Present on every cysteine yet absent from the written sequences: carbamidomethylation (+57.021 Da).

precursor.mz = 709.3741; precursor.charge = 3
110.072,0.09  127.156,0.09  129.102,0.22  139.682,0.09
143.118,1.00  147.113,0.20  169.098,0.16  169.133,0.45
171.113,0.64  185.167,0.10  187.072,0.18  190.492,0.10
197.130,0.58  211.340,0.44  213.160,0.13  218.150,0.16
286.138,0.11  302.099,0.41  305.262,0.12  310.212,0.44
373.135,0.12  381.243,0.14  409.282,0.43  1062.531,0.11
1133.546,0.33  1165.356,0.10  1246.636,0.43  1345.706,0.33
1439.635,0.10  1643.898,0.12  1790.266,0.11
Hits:
1. VADDAPVLVIASGSNRVDEAK [high, 90%]
Elemental formula: C90H152N26O33
Monoisotopic mass: 2125.1015 Da
Precursor mass error: -0.5 ppm
Matched intensity: 79%
Backbone bonds with an ion: 7 of 20
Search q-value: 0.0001
From protein: Uncharacterized conserved protein containing prolyl-tRNA synthetase domain (H16_A0187, Q0KF82)
Neutral mass: 2125.100 Da
Residues whose order the peaks leave open: V1-A2, D4-L8, A11-E19
Explained peaks: 129.102 -> y1-H2O; 143.118 -> a2; 147.113 -> y1; 169.098 -> internal AP; 169.133 -> internal PV-CO; 171.113 -> b2; 187.072 -> internal AD; 197.130 -> internal PV; 213.160 -> internal VL; 218.150 -> y2; 286.138 -> b3; 302.099 -> internal ADD; 310.212 -> internal PVL; 373.135 -> internal ADDA; 409.282 -> internal PVLV; 1133.546 -> y11; 1246.636 -> y12; 1345.706 -> y13

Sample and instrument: Taxonomy: Cupriavidus necator H16. The proteins had been digested by trypsin. Acquired on Q Exactive HF. Multiply charged fragments may be listed at their singly charged m/z, since the data were charge-deconvoluted.